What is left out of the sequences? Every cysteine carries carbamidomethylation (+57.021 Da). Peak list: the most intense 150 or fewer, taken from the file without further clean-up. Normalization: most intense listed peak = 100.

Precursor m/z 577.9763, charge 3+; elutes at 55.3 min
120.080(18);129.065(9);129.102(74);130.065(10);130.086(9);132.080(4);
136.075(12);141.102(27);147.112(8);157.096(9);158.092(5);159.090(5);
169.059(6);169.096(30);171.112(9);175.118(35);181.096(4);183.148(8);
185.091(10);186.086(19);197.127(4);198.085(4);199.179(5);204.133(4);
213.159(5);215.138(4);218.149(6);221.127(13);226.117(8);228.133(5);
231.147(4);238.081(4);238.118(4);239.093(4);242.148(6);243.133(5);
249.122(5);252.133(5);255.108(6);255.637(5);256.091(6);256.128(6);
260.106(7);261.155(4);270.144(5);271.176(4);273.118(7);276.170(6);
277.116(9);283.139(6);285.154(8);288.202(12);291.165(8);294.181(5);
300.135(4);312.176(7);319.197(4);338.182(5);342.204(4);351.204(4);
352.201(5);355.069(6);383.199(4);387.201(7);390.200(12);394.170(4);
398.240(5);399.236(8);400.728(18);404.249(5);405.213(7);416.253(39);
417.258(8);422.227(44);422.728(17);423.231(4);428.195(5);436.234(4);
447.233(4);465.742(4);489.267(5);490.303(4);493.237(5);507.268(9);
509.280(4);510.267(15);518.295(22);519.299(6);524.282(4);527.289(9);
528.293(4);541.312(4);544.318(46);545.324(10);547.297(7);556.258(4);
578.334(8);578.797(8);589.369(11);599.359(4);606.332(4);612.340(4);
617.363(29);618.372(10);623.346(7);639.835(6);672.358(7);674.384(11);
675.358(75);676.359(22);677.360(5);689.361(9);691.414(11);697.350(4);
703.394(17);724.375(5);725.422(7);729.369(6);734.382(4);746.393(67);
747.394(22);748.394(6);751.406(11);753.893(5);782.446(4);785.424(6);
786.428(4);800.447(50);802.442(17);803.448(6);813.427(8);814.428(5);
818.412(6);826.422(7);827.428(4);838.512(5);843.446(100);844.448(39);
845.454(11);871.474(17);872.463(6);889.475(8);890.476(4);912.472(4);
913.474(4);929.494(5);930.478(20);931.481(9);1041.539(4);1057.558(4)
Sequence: KFELVGQSPAMQQLR (almost certain)
Modifications: none
Chemical formula: C76H126N22O22S
Theoretical neutral mass: 1730.9138 Da
Share of listed intensity explained: 64%
Protein's organism: Nitrospira moscoviensis
Order taken from the database: K1-F2
Fragment ions: immonium F (120.080), int. VG-CO (129.102), int. PA-CO (141.102), int. VG (157.096), y1-NH3 (158.092), int. PA (169.096), y1 (175.118), int. SP (185.091), int. GQ (186.086), int. LV (213.159), int. EL-CO (215.138), int. SPA-H2O (238.118), int. QL (242.148), int. EL (243.133), int. FE-CO (249.122), int. GQS-H2O (255.108), int. SPA (256.128), int. MQ (260.106), y2-NH3 (271.176), int. GQS (273.118), b2 (276.170), int. FE (277.116), int. VGQ (285.154), y2 (288.202), int. PAM (300.135), y5^2+ (338.182), b3-H2O (387.201), int. FEL (390.200), int. LVGQ (398.240), y3-NH3 (399.236), b3 (405.213), y7^2+ (422.227), y7^2+ iso1 (422.728), y7^2+ iso2 (423.231), int. PAMQ (428.195), b8-H2O^2+ (436.234), y8^2+ (465.742), int. FELV (489.267), a4 (490.303), b4 (518.295), b4 iso1 (519.299), y4-NH3 (527.289), y4-NH3 iso1 (528.293), y4 (544.318), y4 iso1 (545.324), a5 (589.369), b5 (617.363), b5 iso1 (618.372), b6 (674.384), y5 (675.358), y5 iso1 (676.359), y5 iso2 (677.360), y6-NH3 (729.369), y6 (746.393), y6 iso1 (747.394), y6 iso2 (748.394), b7 (802.442), b7 iso1 (803.448), y7-NH3 (826.422), y7-NH3 iso1 (827.428), y7 (843.446), y7 iso1 (844.448), y7 iso2 (845.454), b8 (889.475), b8 iso1 (890.476), y8-H2O (912.472), y8-H2O iso1 (913.474), y8 (930.478), y8 iso1 (931.481), b10 (1057.558)

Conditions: Organism: Nitrospira moscoviensis. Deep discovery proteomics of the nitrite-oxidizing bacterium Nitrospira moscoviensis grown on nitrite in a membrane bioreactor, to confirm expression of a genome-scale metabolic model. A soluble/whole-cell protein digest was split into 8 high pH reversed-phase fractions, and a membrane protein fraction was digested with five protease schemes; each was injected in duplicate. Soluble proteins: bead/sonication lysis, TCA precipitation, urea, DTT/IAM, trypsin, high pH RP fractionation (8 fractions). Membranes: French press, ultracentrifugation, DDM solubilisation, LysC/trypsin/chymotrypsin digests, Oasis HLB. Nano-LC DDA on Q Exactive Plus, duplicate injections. Digestion of the proteins employed trypsin.